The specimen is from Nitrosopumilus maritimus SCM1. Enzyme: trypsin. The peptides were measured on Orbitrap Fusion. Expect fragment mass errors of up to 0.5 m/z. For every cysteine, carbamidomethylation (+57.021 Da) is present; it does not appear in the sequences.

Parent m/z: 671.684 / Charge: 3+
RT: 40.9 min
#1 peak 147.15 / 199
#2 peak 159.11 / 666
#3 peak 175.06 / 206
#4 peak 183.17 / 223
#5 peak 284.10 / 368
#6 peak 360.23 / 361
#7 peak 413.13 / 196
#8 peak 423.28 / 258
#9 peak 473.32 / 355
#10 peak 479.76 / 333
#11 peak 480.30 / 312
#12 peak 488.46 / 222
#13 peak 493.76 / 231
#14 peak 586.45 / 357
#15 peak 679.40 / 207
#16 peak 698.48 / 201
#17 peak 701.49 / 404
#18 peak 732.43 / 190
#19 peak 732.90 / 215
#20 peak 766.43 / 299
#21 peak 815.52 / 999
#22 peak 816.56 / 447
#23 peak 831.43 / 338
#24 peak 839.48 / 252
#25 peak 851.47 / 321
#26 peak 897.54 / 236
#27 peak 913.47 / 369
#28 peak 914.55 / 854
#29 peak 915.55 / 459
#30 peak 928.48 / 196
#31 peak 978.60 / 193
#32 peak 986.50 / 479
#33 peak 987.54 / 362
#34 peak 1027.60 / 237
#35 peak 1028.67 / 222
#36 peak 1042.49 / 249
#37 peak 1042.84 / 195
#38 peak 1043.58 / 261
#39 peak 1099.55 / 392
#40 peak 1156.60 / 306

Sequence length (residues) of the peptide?
Length: 18 residues.

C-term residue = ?
Arginine [R].

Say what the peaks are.
- 175.06: y1
- 284.10: b3
- 360.23: y3
- 473.32: y4
- 493.76: b9++
- 586.45: y5
- 679.40: b7
- 701.49: y6
- 815.52: y7
- 816.56: y7 M+1
- 839.48: b8
- 897.54: y8-NH3
- 914.55: y8
- 915.55: y8 M+1
- 986.50: b9
- 987.54: b9 M+1
- 1027.60: y9
- 1099.55: b10

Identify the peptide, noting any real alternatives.
IGLHSGNCFLVNDLLGQR
ID confidence: 99%

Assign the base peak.
mz=815.52; ion=y7; description=the last 7 residues (NDLLGQR), charge 1+

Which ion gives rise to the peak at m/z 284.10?
Ion: b3. m/z: 284.10. Corresponds to the first 3 residues (IGL), charge 1+.

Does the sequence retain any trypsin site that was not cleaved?
None present.